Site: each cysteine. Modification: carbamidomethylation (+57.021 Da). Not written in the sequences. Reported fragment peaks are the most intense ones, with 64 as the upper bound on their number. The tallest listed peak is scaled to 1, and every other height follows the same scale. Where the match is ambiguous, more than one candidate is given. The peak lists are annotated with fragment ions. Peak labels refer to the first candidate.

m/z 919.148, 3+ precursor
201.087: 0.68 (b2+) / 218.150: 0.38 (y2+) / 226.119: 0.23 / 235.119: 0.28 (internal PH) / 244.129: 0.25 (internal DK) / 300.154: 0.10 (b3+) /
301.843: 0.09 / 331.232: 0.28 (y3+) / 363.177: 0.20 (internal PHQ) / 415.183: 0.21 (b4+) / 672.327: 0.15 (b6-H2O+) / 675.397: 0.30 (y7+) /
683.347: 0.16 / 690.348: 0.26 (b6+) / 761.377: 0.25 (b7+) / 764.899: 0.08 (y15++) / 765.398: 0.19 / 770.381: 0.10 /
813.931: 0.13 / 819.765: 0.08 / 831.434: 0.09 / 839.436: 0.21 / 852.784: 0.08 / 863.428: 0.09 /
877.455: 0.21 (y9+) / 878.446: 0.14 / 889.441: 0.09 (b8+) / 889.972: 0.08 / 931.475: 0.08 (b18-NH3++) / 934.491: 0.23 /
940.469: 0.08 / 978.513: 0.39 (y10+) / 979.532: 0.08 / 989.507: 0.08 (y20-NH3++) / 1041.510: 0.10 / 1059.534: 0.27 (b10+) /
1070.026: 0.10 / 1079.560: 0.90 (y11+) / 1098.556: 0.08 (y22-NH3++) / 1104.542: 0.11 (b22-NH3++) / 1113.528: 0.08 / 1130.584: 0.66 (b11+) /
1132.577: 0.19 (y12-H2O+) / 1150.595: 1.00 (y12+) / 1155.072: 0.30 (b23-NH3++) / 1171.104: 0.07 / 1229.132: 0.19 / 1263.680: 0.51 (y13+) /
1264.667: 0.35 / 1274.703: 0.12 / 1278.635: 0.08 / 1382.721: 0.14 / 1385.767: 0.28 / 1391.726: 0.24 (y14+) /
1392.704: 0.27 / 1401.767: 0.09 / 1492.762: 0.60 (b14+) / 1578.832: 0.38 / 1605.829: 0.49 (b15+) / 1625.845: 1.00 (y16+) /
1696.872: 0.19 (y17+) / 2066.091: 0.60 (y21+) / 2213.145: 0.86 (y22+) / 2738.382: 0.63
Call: AEVDKFAQGLAPHQLATTSDGSTVLAK (confidence 99%)
Modified residues: none | Chemical formula: C120H195N33O41 | Theoretical neutral mass: 2754.4188 Da | Backbone bonds with an ion: 19 of 26 | Taxon: Sordaria macrospora | Measured neutral mass: 2754.422 Da

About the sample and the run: Origin (species): Sordaria macrospora. The sample: strain: R19027 (wild type); genotype: wild type; genome: PRJNA391581; material: mycelium; time: 7 days; medium: BMM liquid medium; method: trypsin digestion, pH 8. Cleavage enzyme: trypsin.